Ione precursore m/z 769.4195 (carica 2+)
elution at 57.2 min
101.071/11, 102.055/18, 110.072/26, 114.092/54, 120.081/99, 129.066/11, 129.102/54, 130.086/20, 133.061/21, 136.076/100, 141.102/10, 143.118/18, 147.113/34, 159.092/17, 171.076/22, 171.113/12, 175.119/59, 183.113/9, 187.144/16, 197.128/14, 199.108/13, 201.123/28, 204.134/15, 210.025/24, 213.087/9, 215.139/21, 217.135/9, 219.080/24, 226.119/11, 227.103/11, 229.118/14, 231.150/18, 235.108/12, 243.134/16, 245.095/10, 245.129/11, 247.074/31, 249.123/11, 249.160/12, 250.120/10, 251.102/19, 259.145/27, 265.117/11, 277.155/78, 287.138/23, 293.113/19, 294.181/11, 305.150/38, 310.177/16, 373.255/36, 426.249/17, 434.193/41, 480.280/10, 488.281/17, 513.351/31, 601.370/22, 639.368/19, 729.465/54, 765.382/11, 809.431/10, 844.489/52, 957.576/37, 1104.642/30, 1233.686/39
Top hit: [Acetyl]-VYEFLDKLDVVR (prob. 0.99)
Modified residues: acetylation on the N-terminus; Chemical formula: C72H112N16O21; Theoretical neutral mass: 1536.8188 Da; Precursor error: +3.7 ppm; Intensity explained: 54%; Cleavages seen: 9 of 11; Protein's organism: Homo sapiens; Measured neutral mass: 1536.824 Da; Stretches of unproven order: V1-Y2
Assignments:
101.071/11 unassigned, 102.055/18 E immonium, 110.072/26 unassigned, 114.092/54 a1, 120.081/99 F immonium, 129.066/11 unassigned, 129.102/54 unassigned, 130.086/20 unassigned, 133.061/21 unassigned, 136.076/100 Y immonium, 141.102/10 unassigned, 143.118/18 unassigned, 147.113/34 unassigned, 159.092/17 unassigned, 171.076/22 unassigned, 171.113/12 unassigned, 175.119/59 y1, 183.113/9 unassigned, 187.144/16 unassigned, 197.128/14 unassigned, 199.108/13 unassigned, 201.123/28 int LD-CO, 204.134/15 unassigned, 210.025/24 unassigned, 213.087/9 unassigned, 215.139/21 unassigned, 217.135/9 unassigned, 219.080/24 unassigned, 226.119/11 unassigned, 227.103/11 unassigned, 229.118/14 int LD, 231.150/18 unassigned, 235.108/12 unassigned, 243.134/16 unassigned, 245.095/10 unassigned, 245.129/11 unassigned, 247.074/31 unassigned, 249.123/11 unassigned, 249.160/12 unassigned, 250.120/10 unassigned, 251.102/19 unassigned, 259.145/27 unassigned, 265.117/11 int YE-CO, 277.155/78 a2, 287.138/23 b2-H2O, 293.113/19 int YE, 294.181/11 unassigned, 305.150/38 b2, 310.177/16 unassigned, 373.255/36 y3, 426.249/17 unassigned, 434.193/41 b3, 480.280/10 unassigned, 488.281/17 y4, 513.351/31 unassigned, 601.370/22 y5, 639.368/19 unassigned, 729.465/54 y6, 765.382/11 unassigned, 809.431/10 unassigned, 844.489/52 y7, 957.576/37 y8, 1104.642/30 y9, 1233.686/39 y10

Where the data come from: Sample origin: Homo sapiens. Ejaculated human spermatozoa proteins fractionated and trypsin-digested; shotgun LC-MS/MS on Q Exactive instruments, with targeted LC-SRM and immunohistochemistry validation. Experimental condition: material: ejaculated spermatozoa. Protease for the digest: trypsin. Dissociation method: HCD.